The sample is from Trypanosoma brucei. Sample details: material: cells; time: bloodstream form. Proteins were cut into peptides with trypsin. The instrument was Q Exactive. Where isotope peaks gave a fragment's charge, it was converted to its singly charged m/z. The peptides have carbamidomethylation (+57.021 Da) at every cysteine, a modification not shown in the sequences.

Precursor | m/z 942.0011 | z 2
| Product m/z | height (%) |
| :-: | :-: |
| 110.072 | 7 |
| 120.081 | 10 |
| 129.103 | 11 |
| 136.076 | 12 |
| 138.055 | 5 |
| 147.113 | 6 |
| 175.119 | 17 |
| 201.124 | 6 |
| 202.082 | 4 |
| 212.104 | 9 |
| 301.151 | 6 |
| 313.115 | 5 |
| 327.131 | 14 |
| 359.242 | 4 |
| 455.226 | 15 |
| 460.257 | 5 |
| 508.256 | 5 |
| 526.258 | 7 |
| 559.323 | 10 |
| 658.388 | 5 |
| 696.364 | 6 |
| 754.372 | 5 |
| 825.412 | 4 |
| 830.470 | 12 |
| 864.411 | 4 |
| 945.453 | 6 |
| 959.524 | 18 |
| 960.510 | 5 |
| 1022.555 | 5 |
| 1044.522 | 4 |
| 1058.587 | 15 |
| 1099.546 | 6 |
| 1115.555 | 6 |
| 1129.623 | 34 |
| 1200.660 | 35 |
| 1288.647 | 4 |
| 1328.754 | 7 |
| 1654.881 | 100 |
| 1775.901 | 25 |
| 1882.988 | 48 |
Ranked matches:
* LDPNDKAAVETAVAEAIR - 99%
Modifications: none | Share of listed intensity explained: 70% | Source protein: Glucose-regulated protein 78, putative (Tb11.02.5450, Q384Q5) | Location: 589-606 | Organism: Trypanosoma brucei | Neutral mass: 1881.988 Da
Peak annotations: 175.119 -> y1, 201.124 -> a2, 212.104 -> internal PN, 327.131 -> internal DPN, 359.242 -> y3, 455.226 -> internal PNDK, 559.323 -> y5, 658.388 -> y6, 754.372 -> b7, 825.412 -> b8, 830.470 -> y8, 959.524 -> y9, 1058.587 -> y10, 1129.623 -> y11, 1200.660 -> y12, 1328.754 -> y13, 1654.881 -> y16, 1882.988 -> parent